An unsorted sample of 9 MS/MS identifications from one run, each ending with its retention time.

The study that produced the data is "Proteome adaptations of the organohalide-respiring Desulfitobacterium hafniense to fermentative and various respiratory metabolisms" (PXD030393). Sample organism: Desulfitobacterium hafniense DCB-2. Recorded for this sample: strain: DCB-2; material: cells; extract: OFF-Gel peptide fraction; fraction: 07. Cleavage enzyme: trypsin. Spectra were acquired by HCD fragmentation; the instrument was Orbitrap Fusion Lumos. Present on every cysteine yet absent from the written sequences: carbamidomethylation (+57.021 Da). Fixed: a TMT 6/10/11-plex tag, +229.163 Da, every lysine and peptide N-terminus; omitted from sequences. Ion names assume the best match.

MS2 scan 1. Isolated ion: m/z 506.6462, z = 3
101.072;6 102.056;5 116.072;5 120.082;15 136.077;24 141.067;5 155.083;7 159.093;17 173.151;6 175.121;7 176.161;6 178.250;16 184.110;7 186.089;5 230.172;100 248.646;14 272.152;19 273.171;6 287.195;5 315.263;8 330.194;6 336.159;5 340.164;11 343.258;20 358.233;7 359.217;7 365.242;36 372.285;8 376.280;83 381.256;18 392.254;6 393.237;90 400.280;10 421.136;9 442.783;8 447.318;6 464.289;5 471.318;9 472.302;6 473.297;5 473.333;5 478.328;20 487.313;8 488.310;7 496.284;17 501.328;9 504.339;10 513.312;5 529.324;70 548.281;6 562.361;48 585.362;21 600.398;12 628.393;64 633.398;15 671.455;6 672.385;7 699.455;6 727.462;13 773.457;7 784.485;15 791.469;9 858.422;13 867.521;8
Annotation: y1 +K 376.280, y2 +W 562.361, y3 +A 633.398, y5 +GT 791.469, b1 +G 287.195, b2 +I 400.280, b3 +E 529.324, b4 +V 628.393, b5 +V 727.462, b6 +G 784.485, y2-NH3++ 273.171, y4-NH3++ 359.217, y5-H2O 773.457, b7-H2O 867.521, a2 372.285, a3 501.328, a4 600.398, Imm-E 102.056, Imm-W 159.093, whole tag 230.172
What it could be: {"GIEVVGTAWK": 0.99}
RT (min): 89.1

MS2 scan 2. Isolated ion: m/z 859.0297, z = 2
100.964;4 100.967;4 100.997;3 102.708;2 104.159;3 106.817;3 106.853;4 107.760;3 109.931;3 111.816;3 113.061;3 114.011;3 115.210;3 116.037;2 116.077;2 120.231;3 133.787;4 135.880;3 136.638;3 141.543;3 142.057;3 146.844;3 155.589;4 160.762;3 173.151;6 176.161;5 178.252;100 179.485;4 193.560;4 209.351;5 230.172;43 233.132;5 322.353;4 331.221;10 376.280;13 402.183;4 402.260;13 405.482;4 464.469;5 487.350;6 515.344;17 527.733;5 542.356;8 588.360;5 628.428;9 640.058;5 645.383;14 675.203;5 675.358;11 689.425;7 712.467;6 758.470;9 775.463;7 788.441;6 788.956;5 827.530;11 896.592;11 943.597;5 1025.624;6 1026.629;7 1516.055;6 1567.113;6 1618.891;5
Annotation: y1 +K 376.280, y3 +PD 588.360, y4 +G 645.383, y5 +L 758.470, b1 +T 331.221, b2 +A 402.260, b3 +I 515.344, b4 +L 628.428, b5 +M(+15.99) 775.463, y8-CH4SO 1025.624, a3 487.350, whole tag 230.172, y8-CH4SO M+1 1026.629
What it could be: {"TAILM(+15.99)IALGPDK": 0.99}
RT (min): 107.5

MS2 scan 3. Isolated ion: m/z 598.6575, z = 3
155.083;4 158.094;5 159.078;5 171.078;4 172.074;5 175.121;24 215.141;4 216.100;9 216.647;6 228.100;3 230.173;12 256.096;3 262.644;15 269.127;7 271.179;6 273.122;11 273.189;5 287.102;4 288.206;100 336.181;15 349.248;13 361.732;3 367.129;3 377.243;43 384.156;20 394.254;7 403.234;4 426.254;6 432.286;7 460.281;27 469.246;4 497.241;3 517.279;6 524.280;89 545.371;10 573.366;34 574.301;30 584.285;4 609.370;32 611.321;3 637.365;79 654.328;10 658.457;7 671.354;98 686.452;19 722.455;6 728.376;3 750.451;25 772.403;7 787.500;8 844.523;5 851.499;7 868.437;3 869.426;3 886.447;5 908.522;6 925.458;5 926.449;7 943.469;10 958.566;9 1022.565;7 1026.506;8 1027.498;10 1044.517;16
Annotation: y1 +R 175.121, y2 +L 288.206, y3 +D 403.234, y4 +N 517.279, y5 +G 574.301, y6 +P 671.354, y6++ 336.181, y7 +T 772.403, y8 +N 886.447, y9 +G 943.469, y10 +T 1044.517, b1 +F 377.243, b2 +M(+15.99) 524.280, b3 +L 637.365, b4 +I 750.451, b5 +T 851.499, b6 +G 908.522, b7 +N 1022.565, y1-NH3 158.094, y2-NH3 271.179, y6-NH3 654.328, y8-H2O 868.437, y8-NH3 869.426, y9-H2O 925.458, y9-NH3 926.449, y10-H2O 1026.506, y10-NH3 1027.498, b2-CH4SO 460.281, b3-CH4SO 573.366, b4-CH4SO 686.452, b5-CH4SO 787.500, b6-CH4SO 844.523, b7-CH4SO 958.566, a1 349.248, a3 609.370, a4 722.455, internal-PG 155.083, internal-TG 159.078, internal-GN 172.074, internal-IT 215.141, internal-NT 216.100, internal-PGN 269.127, internal-TGN 273.122, internal-GND 287.102, internal-PGND 384.156, internal-PGNDL 497.241, whole tag 230.173
What it could be: {"FM(+15.99)LITGNTPGNDLR": 0.99}
RT (min): 93.0

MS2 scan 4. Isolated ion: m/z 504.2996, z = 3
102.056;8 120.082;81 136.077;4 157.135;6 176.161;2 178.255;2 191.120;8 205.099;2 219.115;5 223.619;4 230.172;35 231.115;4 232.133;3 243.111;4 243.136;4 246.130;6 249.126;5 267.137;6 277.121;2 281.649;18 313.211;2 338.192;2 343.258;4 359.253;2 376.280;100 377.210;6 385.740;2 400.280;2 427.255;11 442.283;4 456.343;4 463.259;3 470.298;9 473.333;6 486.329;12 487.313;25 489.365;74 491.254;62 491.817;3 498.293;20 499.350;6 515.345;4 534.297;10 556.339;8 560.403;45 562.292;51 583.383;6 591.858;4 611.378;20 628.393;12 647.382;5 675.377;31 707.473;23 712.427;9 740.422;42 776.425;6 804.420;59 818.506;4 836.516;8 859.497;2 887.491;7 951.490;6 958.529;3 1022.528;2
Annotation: y1 +K 376.280, y2 +I 489.365, y3 +A 560.403, y4 +F 707.473, y5 +E 836.516, b1 +M(+15.99) 377.210, b2 +N 491.254, b3 +A 562.292, b4 +L 675.377, b5 +E 804.420, b6 +F 951.490, b7 +A 1022.528, y1-NH3 359.253, y5-H2O 818.506, b2-CH4SO 427.255, b4-CH4SO 611.378, b5-CH4SO 740.422, b6-CH4SO 887.491, b7-CH4SO 958.529, a2 463.259, a3 534.297, a4 647.382, a5 776.425, parent-H2O+++ 498.293, internal-FA-CO 191.120, internal-FA 219.115, internal-LE 243.136, internal-EF-CO 249.126, internal-EF 277.121, Imm-E 102.056, Imm-F 120.082, whole tag 230.172
What it could be: {"M(+15.99)NALEFAIK": 0.99}
RT (min): 93.6

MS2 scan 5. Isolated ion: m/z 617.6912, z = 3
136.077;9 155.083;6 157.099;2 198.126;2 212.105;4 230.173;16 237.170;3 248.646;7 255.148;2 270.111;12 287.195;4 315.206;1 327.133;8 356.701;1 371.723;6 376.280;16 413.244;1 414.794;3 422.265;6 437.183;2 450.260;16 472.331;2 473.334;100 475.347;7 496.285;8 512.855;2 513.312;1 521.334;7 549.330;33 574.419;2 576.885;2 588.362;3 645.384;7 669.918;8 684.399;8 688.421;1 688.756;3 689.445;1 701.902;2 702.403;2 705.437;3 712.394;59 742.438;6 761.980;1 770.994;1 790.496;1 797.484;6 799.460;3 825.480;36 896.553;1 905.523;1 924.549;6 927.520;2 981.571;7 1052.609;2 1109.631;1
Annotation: y1 +K 376.280, y2 +P 473.334, y2++ 237.170, y3 +D 588.362, y4 +G 645.384, y5 +P 742.438, y5++ 371.723, y6 +G 799.460, y8 +GA 927.520, b1 +G 287.195, b2 +Y 450.260, b3 +V 549.330, b4 +Y 712.394, b5 +L 825.480, b6 +V 924.549, b7 +G 981.571, b8 +A 1052.609, b9 +G 1109.631, a2 422.265, a3 521.334, a4 684.399, a5 797.484, a6 896.553, internal-GP 155.083, internal-VG 157.099, internal-GPG 212.105, internal-PGD 270.111, internal-GPGD 327.133, Imm-Y 136.077, whole tag 230.173
What it could be: {"GYVYLVGAGPGDPK": 0.99}
RT (min): 91.4

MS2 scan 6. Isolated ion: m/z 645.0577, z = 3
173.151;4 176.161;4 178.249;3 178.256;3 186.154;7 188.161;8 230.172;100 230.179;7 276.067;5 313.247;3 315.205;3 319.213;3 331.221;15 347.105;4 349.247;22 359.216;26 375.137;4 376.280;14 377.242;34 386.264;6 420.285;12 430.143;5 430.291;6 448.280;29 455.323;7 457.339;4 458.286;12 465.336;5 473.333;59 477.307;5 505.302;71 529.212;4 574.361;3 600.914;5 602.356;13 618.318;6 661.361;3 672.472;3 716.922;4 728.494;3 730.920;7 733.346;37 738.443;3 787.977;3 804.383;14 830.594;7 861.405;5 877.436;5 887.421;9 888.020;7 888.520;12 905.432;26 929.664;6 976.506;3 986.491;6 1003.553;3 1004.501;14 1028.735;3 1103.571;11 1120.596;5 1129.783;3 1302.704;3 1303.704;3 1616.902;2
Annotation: y1 +K 376.280, y2 +P 473.333, y3 +K 830.594, y4 +V 929.664, y4++ 465.336, y5 +V 1028.735, y6 +T 1129.783, y7++ +A 600.914, y9++ +CD 738.443, y10++ +V 787.977, b1 +E 359.216, b2 +V 458.286, b3 +C 618.318, b4 +D 733.346, b5 +A 804.383, b6 +T 905.432, b7 +V 1004.501, b8 +V 1103.571, b9++ +K 730.920, y2-H2O 455.323, b6-H2O 887.421, b7-H2O 986.491, a1 331.221, a2 430.291, a6 877.436, a7 976.506, internal-CD 276.067, internal-CDA 347.105, internal-VCD 375.137, internal-VK 457.339, whole tag 230.172
What it could be: {"EVCDATVVKPK": 0.99}
RT (min): 67.8

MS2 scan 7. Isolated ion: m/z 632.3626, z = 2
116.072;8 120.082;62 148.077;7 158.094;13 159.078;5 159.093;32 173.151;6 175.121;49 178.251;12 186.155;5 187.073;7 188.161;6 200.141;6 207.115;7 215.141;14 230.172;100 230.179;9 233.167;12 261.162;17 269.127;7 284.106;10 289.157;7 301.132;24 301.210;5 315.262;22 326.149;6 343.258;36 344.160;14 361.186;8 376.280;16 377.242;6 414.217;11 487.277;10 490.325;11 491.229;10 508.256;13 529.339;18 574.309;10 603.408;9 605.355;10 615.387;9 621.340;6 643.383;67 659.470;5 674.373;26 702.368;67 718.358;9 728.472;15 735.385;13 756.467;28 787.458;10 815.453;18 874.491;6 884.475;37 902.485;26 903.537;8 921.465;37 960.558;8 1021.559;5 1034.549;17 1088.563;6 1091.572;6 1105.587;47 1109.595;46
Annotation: y1 +R 175.121, y3 +GE 361.186, y4 +F 508.256, y5 +I 621.340, y6 +N 735.385, y7 +W 921.465, b1 +L 343.258, b2 +W 529.339, b3 +N 643.383, b4 +I 756.467, b5 +F 903.537, b6 +G 960.558, y1-NH3 158.094, y3-NH3 344.160, y4-NH3 491.229, y6-NH3 718.358, a1 315.262, a3 615.387, a4 728.472, internal-WNI 414.217, Imm-F 120.082, Imm-W 159.093, whole tag 230.172
What it could be: {"LWNIFGER": 0.99}
RT (min): 110.5

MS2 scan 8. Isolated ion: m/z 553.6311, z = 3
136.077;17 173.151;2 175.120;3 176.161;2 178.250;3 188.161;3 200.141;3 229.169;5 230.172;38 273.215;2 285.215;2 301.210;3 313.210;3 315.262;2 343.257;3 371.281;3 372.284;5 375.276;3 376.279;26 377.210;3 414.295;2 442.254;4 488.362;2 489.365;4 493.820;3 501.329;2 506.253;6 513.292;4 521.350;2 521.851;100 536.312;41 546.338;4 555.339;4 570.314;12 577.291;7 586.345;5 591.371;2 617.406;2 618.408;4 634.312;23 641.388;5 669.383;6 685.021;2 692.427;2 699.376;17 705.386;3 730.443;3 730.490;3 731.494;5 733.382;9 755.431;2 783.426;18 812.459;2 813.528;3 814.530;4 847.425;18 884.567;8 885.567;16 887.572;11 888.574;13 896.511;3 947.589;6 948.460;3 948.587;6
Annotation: y1 +K 376.279, y2 +C 536.312, y3 +Y 699.376, y4 +L 812.459, y6++ +VN 513.292, b1 +M(+15.99) 377.210, b2 +E 506.253, b3 +A 577.291, b4 +G 634.312, b5 +V 733.382, b6 +N 847.425, b2-CH4SO 442.254, b4-CH4SO 570.314, b5-CH4SO 669.383, b6-CH4SO 783.426, b7-CH4SO 896.511, a5 705.386, Imm-Y 136.077, whole tag 230.172
What it could be: {"M(+15.99)EAGVNLYCK": 0.99}
RT (min): 73.8

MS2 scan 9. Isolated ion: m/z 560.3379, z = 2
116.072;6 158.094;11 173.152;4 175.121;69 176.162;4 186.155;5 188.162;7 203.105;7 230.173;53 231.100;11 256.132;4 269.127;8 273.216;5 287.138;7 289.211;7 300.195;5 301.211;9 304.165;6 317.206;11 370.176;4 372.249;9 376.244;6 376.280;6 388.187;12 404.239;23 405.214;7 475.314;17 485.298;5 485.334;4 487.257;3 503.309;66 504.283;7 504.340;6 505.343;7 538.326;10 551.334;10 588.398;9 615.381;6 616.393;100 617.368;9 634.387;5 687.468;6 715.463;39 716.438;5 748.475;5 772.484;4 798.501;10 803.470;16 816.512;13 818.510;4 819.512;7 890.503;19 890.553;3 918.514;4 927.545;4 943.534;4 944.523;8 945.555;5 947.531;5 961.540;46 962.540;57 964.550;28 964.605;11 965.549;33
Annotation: y1 +R 175.121, y2 +E 304.165, y3 +T 405.214, y4 +V 504.283, y5 +L 617.368, y6 +V 716.438, y7 +S 803.470, b1 +S 317.206, b2 +S 404.239, b3 +V 503.309, b4 +L 616.393, b5 +V 715.463, b6 +T 816.512, b7 +E 945.555, y1-NH3 158.094, y2-NH3 287.138, y3-NH3 388.187, y4-NH3 487.257, b3-H2O 485.298, b6-H2O 798.501, b7-H2O 927.545, a1 289.211, a2 376.244, a3 475.314, a4 588.398, a5 687.468, parent-H2O++ 551.334, internal-TE-CO 203.105, internal-TE 231.100, internal-SVL 300.195, whole tag 230.173
What it could be: {"SSVLVTER": 0.99}
RT (min): 61.3